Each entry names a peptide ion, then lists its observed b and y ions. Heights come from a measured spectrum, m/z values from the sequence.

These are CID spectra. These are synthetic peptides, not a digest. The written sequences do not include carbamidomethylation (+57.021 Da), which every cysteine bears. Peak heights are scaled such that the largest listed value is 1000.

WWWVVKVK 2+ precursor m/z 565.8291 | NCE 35
246.181|30 (y2),373.166|260 (b2),374.276|110 (y3),
473.345|160 (y4),492.776|50 (b7^2+),559.245|60 (b3),
572.413|130 (y5),658.314|40 (b4),757.382|40 (b5),
758.492|1000 (y6),944.572|80 (y7),984.545|100 (b7)

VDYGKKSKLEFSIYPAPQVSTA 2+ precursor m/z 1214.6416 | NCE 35
377.203|10 (y4),563.282|20 (b5),602.314|300 (y6),
673.352|50 (y7),691.377|30 (b6),691.869|20 (b12^2+),
770.404|530 (y8),829.943|20 (b14^2+),869.457|10 (y16^2+),
878.469|20 (b15^2+),906.504|50 (b8),913.988|40 (b16^2+),
933.468|700 (y9),962.514|20 (b17^2+),1019.588|80 (b9),
1026.544|150 (b18^2+),1046.552|40 (y10),1076.078|290 (b19^2+),
1107.594|1000 (y20^2+),1119.594|150 (b20^2+),1133.584|80 (y11),
1148.631|140 (b10),1170.118|280 (b21^2+),1280.652|60 (y12),
1295.699|160 (b11),1382.731|60 (b12),1409.695|40 (y13),
1495.816|520 (b13),1522.779|30 (y14),1650.874|30 (y15),
1658.879|830 (b14),1737.906|50 (y16),1755.932|30 (b15),
1826.969|360 (b16),1866.001|60 (y17)

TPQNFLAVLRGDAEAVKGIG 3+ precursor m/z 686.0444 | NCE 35
246.145|21 (y3),327.166|42 (b3),372.716|62 (y8^2+),
374.240|229 (y4),441.209|62 (b4),458.740|42 (y10^2+),
473.308|62 (y5),536.791|167 (y11^2+),544.345|104 (y6),
570.830|188 (b10^2+),588.278|188 (b5),593.333|396 (y12^2+),
599.341|62 (b11^2+),642.867|500 (y13^2+),656.854|188 (b12^2+),
673.388|62 (y7),678.386|333 (y14^2+),692.373|42 (b13^2+),
701.362|62 (b6),734.928|729 (y15^2+),744.425|167 (y8),
756.894|292 (b14^2+),772.399|42 (b7),792.412|688 (b15^2+),
808.462|542 (y16^2+),841.947|396 (b16^2+),865.483|1000 (y17^2+),
871.467|83 (b8),905.994|83 (b17^2+),916.473|104 (y10),
929.513|896 (y18^2+),934.505|125 (b18^2+),978.039|83 (y19^2+),
984.551|42 (b9)

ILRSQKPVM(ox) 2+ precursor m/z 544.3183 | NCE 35
166.053|48 (y1),362.174|238 (y3),383.277|48 (b3),
412.261|48 (b7^2+),461.795|357 (b8^2+),470.309|1000 (b4),
487.776|24 (y8^2+),490.269|95 (y4),598.367|71 (b5),
618.328|24 (y5),705.360|119 (y6),726.462|571 (b6),
922.583|95 (b8)

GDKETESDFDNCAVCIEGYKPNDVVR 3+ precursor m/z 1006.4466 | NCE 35
373.256|186 (y3),374.161|57 (b7^2+),414.240|43 (y7^2+),
430.193|143 (b4),488.283|57 (y4),495.772|43 (y8^2+),
524.283|143 (y9^2+),531.241|71 (b5),562.723|14 (b10^2+),
588.804|43 (y10^2+),602.326|29 (y5),645.346|86 (y11^2+),
660.284|171 (b6),699.378|843 (y6),725.361|300 (y12^2+),
735.278|29 (b13^2+),747.316|71 (b7),774.896|86 (y13^2+),
784.812|29 (b14^2+),810.414|129 (y14^2+),827.473|286 (y7),
862.342|271 (b8),890.429|143 (y15^2+),921.369|86 (b16^2+),
947.451|872 (y16^2+),985.891|214 (b17^2+),990.537|186 (y8),
1047.558|357 (y9),1078.499|786 (y18^2+),1095.933|43 (b19^2+),
1124.438|243 (b10),1136.012|414 (y19^2+),1159.981|71 (b20^2+),
1176.601|243 (y10),1179.528|1000 (y20^2+),1208.507|29 (b21^2+),
1238.481|43 (b11),1244.049|443 (y21^2+),1265.528|29 (b22^2+),
1289.685|71 (y11),1323.042|229 (b23^2+),1359.094|100 (y23^2+),
1398.511|43 (b12),1422.110|100 (b25^2+),1423.142|71 (y24^2+),
1449.715|157 (y12),1469.549|57 (b13),1548.784|43 (y13),
1568.617|114 (b14),1841.732|29 (b16),1970.774|57 (b17)

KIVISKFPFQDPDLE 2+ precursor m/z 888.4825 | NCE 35
261.145|20 (y2),341.255|50 (b3),408.771|20 (b7^2+),
454.339|120 (b4),473.224|510 (y4),541.371|90 (b5),
588.251|140 (y5),652.374|150 (b11^2+),669.466|240 (b6),
700.900|20 (b12^2+),716.310|80 (y6),718.359|30 (y12^2+),
758.414|750 (b13^2+),767.893|20 (y13^2+),814.956|690 (b14^2+),
816.534|540 (b7),824.435|70 (y14^2+),863.378|50 (y7),
913.587|50 (b8),960.431|680 (y8),1060.655|140 (b9),
1107.499|430 (y9),1188.714|330 (b10),1235.594|130 (y10),
1303.741|1000 (b11),1322.626|360 (y11),1435.710|200 (y12),
1534.779|180 (y13),1647.863|50 (y14)

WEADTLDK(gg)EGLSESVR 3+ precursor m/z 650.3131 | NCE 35
274.187|20 (y2),289.151|20 (y5^2+),316.129|200 (b2),
345.693|20 (y6^2+),361.219|120 (y3),387.166|50 (b3),
438.725|10 (y8^2+),490.262|180 (y4),502.193|60 (b4),
537.249|20 (b8^2+),559.794|140 (y9^2+),577.294|640 (y5),
601.770|60 (b9^2+),603.241|40 (b5),617.307|190 (y10^2+),
630.281|50 (b10^2+),673.849|120 (y11^2+),686.823|40 (b11^2+),
690.378|100 (y6),716.325|100 (b6),724.373|200 (y12^2+),
730.339|40 (b12^2+),747.400|380 (y7),781.886|130 (y13^2+),
817.405|1000 (y14^2+),831.352|80 (b7),838.376|10 (b14^2+),
876.442|90 (y8),881.926|220 (y15^2+),887.910|40 (b15^2+),
1073.490|20 (b8),1118.580|10 (y9),1233.607|10 (y10)

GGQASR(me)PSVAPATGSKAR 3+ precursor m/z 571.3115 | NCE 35
175.119|10 (y1),243.109|40 (b3),246.156|30 (y2),
259.656|30 (y5^2+),286.151|10 (b6^2+),310.180|120 (y6^2+),
314.146|50 (b4),345.698|40 (y7^2+),374.251|30 (y3),
378.193|10 (b8^2+),394.225|990 (y8^2+),401.178|30 (b5),
427.728|120 (b9^2+),429.743|320 (y9^2+),461.283|90 (y4),
463.246|490 (b10^2+),479.277|30 (y10^2+),511.773|160 (b11^2+),
518.305|340 (y5),547.291|200 (b12^2+),597.815|90 (b13^2+),
619.352|440 (y6),626.326|20 (b14^2+),656.378|60 (y13^2+),
668.347|30 (b7),669.842|20 (b15^2+),690.389|240 (y7),
699.894|370 (y14^2+),733.889|20 (b16^2+),735.413|560 (y15^2+),
755.379|30 (b8),769.408|130 (b17^2+),787.442|1000 (y8),
799.442|30 (y16^2+),827.953|10 (y17^2+),854.448|220 (b9),
858.479|80 (y9),925.485|760 (b10),1093.575|30 (b12)

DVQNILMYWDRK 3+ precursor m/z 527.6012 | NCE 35
215.103|60 (b2),449.716|10 (y6^2+),506.258|30 (y7^2+),
562.800|20 (y8^2+),619.821|110 (y9^2+),683.850|1000 (y10^2+)